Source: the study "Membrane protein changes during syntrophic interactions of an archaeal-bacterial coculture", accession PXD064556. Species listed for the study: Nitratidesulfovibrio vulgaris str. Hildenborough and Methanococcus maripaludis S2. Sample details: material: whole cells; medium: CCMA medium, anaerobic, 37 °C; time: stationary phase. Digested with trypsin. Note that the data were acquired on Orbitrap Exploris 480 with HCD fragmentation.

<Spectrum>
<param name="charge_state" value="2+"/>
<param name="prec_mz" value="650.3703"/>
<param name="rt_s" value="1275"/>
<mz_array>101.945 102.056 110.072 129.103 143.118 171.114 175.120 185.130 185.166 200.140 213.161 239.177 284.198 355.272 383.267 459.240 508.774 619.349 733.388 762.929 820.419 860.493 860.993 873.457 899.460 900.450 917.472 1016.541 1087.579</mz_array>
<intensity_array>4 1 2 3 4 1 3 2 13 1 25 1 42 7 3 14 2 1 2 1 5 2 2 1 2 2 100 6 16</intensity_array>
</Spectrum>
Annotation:
mz,ion
175.12,y1 +R
619.35,y5
733.39,y6 +N
820.42,y7 +S
917.47,y8 +P
459.24,y8++
1016.54,y9 +V
508.77,y9++
1087.58,y10 +A
213.16,b2 +VL
284.20,b3 +A
383.27,b4 +V
899.46,y8-H2O
900.45,y8-NH3
185.17,a2
355.27,a4
143.12,internal AV-CO
171.11,internal AV
185.13,internal LA
102.06,imm. E
Peptide: VLAVPSNTTIER (confident)
Modifications: none
Chemical formula: C56H98N16O19
Mass error: +5.1 ppm
Matched intensity: 94%
Cleavages seen: 7 of 11
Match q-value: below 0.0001
Protein match: Cell division protein SepF (MMP1643, Q6LWR4)
Taxon: Methanococcus maripaludis
Precursor neutral mass: 1298.726 Da
Stretches of unproven order: V1-L2, T8-E11